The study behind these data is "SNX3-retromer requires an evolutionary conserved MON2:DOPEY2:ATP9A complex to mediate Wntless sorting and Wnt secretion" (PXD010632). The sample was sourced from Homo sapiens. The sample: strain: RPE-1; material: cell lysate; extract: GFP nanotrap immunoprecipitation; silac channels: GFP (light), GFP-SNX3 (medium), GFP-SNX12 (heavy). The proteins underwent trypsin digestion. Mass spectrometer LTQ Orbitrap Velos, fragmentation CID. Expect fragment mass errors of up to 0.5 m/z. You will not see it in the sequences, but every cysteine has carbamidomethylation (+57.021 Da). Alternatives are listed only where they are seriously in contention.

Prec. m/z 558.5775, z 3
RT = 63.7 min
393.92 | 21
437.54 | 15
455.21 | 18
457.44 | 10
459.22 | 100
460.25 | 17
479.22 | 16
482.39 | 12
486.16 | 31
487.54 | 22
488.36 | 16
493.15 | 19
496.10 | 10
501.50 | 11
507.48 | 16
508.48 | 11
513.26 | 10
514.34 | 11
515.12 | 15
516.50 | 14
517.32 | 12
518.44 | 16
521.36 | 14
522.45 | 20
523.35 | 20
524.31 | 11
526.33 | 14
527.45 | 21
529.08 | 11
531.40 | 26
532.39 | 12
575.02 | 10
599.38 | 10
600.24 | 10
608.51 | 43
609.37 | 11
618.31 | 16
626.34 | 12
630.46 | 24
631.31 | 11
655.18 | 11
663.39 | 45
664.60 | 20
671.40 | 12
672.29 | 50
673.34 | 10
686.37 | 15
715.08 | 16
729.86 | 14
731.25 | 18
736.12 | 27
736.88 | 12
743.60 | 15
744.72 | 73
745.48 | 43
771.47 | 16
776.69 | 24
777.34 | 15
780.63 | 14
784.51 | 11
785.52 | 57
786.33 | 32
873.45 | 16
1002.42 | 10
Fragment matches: [(459.22, "y3 +CNR[+10.0083]"), (672.29, "y5 +NV"), (482.39, "y8(2+) +SGF"), (744.72, "y12(2+)"), (780.63, "y13(2+) +A"), (1002.42, "b9"), (608.51, "b11(2+) +NV"), (460.25, "y3 isotope"), (673.34, "y5 isotope")]
Proposed peptides: {"NACDHLSGFNVCNR[+10.0083]": "98%"}
Modified residues: a heavy SILAC label on R14 | Formula: C60[13C]6H102N20[15N]4O23S2 | Monoisotopic mass: 1672.7074 Da | Error: +2.0 ppm | Explained intensity: 25% | Species: Homo sapiens | Residues the ladder does not order: C3-L6, S7-F9, N10-V11, C12-R14